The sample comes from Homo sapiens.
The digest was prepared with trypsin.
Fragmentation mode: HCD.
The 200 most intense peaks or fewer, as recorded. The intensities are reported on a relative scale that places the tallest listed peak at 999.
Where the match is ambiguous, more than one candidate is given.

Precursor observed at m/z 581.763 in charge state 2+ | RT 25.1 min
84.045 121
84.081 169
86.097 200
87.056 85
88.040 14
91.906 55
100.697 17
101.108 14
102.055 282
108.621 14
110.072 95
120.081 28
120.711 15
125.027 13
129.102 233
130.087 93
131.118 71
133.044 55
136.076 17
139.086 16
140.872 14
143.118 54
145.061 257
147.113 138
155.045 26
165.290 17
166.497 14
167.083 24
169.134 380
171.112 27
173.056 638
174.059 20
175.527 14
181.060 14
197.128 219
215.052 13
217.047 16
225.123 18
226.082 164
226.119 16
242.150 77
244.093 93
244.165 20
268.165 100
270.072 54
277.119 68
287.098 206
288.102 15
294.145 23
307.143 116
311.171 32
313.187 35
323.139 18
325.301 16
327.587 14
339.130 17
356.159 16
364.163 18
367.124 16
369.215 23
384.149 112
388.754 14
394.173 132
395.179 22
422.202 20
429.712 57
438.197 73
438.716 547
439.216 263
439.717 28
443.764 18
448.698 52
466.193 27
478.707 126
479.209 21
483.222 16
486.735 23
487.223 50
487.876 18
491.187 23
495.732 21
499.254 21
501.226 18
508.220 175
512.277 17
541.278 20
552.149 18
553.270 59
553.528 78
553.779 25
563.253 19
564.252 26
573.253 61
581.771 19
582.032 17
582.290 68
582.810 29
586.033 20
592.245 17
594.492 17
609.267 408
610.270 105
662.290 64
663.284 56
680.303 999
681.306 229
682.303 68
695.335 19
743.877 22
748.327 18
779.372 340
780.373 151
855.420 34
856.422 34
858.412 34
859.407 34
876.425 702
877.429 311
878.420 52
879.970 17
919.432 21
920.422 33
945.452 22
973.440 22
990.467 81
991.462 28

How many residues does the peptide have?
Length: 10 residues.

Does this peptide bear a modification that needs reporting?
Yes - carbamylation on the N-terminus and carbamidomethylation on C9.

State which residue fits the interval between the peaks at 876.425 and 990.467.
The gap comes to 114.042. The residue that fits is asparagine (N), residue mass 114.043.

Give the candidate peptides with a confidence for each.
(carb)-ENPVATNSC(cam)K (confident, 99%)

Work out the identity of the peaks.
84.045  imm E-H2O
84.081  imm K-NH3
87.056  imm N
101.108  imm K
102.055  imm E
129.102  y1-H2O
130.087  y1-NH3
133.044  imm C(cam)
143.118  internal-VA-CO
145.061  a1
147.113  y1
169.134  internal-PV-CO
171.112  internal-VA
173.056  b1
174.059  b1 13C
197.128  internal-PV
268.165  internal-PVA
270.072  b2-NH3
287.098  b2
288.102  b2 13C
307.143  y2
311.171  internal-NPV
356.159  a3
367.124  b3-NH3
369.215  internal-PVAT
384.149  b3
394.173  y3
395.179  y3 13C
429.712  y8-H2O++
438.716  y8++
439.216  y8++ 13C
439.717  y8++ 13C2
466.193  b4-NH3
483.222  b4
486.735  y9-H2O++
487.223  y9-NH3++
491.187  y4-NH3
495.732  y9++
508.220  y4
573.253  prec-NH3++
592.245  y5-NH3
609.267  y5
610.270  y5 13C
662.290  y6-H2O
663.284  y6-NH3
680.303  y6
681.306  y6 13C
779.372  y7
780.373  y7 13C
858.412  y8-H2O
859.407  y8-H2O 13C
876.425  y8
877.429  y8 13C
973.440  y9-NH3
990.467  y9
991.462  y9 13C